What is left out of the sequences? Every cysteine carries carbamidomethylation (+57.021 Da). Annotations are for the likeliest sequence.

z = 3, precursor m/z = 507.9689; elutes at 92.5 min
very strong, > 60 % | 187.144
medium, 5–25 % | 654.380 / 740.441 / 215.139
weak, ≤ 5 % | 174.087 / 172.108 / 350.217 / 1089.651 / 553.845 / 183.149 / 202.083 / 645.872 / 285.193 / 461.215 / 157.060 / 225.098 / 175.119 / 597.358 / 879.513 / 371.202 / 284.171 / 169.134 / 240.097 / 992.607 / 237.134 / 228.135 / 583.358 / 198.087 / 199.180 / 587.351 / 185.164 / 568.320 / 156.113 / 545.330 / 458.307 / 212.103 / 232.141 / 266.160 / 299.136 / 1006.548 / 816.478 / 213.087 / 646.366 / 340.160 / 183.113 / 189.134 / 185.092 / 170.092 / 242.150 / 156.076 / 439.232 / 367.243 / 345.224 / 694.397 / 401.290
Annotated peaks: [(187.14, "a2"), (654.38, "y11^2+"), (740.44, "y6"), (215.14, "b2"), (174.09, "int NS-CO"), (172.11, "y1-NH3"), (1089.65, "y9-NH3"), (553.85, "y9^2+"), (202.08, "int NS"), (645.87, "y11-NH3^2+"), (285.19, "y2-NH3"), (597.36, "y10^2+"), (879.51, "b8"), (992.61, "y8-NH3"), (228.14, "int IN"), (545.33, "y9-NH3^2+"), (212.10, "int PN"), (299.14, "int NSP"), (340.16, "int PNQ"), (189.13, "y1"), (185.09, "int SP"), (439.23, "int PNQV"), (367.24, "int PLR"), (401.29, "y3")]
Plausible peptides:
  TINSPLRPNQVIR[Methyl] (good, 90%)
Mods: methylation on R13
Molecular formula: C66H116N22O19
Monoisotopic mass: 1520.8787 Da
Precursor error: +4.0 ppm
Cleavages seen: 7 of 12
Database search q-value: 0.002
Order not fixed by the main ion series: T1-I2, P5-R7, N9-Q10, V11-I12

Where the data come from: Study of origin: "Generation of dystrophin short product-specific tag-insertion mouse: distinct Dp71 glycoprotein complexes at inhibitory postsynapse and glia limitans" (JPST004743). The sample was obtained from Mus musculus. Enzymatic digestion was performed using trypsin. Mass spectrometer Q Exactive, fragmentation HCD.